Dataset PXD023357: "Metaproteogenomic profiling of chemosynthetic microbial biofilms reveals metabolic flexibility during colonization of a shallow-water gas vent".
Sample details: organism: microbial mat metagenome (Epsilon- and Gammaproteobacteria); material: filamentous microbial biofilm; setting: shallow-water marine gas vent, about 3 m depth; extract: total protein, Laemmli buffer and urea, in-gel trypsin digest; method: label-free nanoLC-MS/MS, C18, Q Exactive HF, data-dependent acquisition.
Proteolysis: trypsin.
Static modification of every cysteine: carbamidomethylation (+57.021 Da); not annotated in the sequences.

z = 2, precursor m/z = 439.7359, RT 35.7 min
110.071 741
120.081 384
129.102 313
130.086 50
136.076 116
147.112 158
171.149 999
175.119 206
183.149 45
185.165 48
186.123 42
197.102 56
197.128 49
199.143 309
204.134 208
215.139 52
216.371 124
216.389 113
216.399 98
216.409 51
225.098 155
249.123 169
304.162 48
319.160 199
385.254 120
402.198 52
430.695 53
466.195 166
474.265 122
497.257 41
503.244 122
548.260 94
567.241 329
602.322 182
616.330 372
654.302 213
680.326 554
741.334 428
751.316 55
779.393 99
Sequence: VVITM[Oxidation]N[Deamidated]GK (prob. 0.99)
Monoisotopic mass: 877.4579 Da
Share of listed intensity explained: 51%
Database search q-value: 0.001
Residues the ladder does not order: none
Fragment ions: {"129.102": "y1-H2O", "130.086": "y1-NH3", "147.112": "y1", "171.149": "a2", "186.123": "y2-H2O", "199.143": "b2", "204.134": "y2", "319.160": "y3", "402.198": "y4-CH4SO", "466.195": "y4", "503.244": "y5-CH4SO", "567.241": "y5", "616.330": "y6-CH4SO", "680.326": "y6", "779.393": "y7"}